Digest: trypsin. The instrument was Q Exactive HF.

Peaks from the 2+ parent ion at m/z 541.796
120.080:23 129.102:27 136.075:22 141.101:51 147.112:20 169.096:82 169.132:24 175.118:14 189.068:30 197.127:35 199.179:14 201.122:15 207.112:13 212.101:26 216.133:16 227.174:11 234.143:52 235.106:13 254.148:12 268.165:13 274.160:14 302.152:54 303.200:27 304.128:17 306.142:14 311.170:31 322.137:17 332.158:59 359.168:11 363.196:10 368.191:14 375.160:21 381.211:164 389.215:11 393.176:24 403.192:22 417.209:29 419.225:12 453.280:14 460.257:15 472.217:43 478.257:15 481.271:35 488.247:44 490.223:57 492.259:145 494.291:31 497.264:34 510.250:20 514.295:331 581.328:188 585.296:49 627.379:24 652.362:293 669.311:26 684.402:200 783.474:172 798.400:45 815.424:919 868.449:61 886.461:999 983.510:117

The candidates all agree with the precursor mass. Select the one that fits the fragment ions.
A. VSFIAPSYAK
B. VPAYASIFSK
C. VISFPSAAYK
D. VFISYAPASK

Final answer: B, VPAYASIFSK. How many b and y ions match? 4 for A, 12 for B, 4 for C and 4 for D.

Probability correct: 0.99
Ion assignments:
y(8)	886.461
y(7)	815.424
y(6)	652.362
y(5)	581.328
y(3)	381.211
y(9) 2+	492.259
y(9)	983.510
int PA	169.096
y(8)-H2O	868.449
int PAY	332.158
int PAYAS	490.223
y(2)	234.143
int PA-CO	141.101
y(7)-NH3	798.400
b(2)	197.127
y(4)	494.291
y(1)-H2O	129.102
int AYAS	393.176
a(2)	169.132
Imm-F	120.080
int PAYA	403.192
Imm-Y	136.075
y(1)	147.112
int YAS	322.137
int YAS-H2O	304.128
y(2)-H2O	216.133
int SI	201.122
int AYA	306.142
int AY-CO	207.112
int AY	235.106
b(3)	268.165
int ASIF	419.225
y(3)-H2O	363.196